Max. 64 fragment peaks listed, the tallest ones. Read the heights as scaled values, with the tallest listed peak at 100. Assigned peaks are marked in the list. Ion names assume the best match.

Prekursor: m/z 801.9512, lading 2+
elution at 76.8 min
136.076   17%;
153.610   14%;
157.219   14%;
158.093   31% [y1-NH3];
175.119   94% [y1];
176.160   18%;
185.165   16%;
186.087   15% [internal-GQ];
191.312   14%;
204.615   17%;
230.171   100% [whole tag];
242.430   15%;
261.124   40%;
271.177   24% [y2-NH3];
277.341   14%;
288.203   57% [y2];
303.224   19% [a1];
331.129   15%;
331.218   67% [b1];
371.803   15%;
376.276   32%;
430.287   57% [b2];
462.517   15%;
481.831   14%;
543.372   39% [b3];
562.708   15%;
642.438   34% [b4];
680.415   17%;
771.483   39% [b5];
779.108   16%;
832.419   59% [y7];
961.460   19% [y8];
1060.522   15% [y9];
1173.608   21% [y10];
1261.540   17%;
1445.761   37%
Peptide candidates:
1) (+229.16)-TVIVEGQTEEIR, probability 0.99
Modifications: a TMT 6/10/11-plex tag on the N-terminus
Precursor error: +3.2 ppm
Bond coverage: 7 of 11
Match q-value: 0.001
Protein: Neurofilament heavy polypeptide (Nefh, P19246)
Position in protein: 452-463
Measured neutral mass: 1601.888 Da
Residues the ladder does not order: G6-E10

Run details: Organism(s): Mus musculus. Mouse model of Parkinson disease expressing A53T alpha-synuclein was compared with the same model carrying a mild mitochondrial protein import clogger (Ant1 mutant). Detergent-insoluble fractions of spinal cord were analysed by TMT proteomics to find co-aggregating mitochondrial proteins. The sample: material: spinal cord, Triton X-100 insoluble fraction; extract: 0.5% Triton X-100 insoluble fraction. The proteins had been digested by trypsin. Data were collected on Orbitrap Fusion Lumos.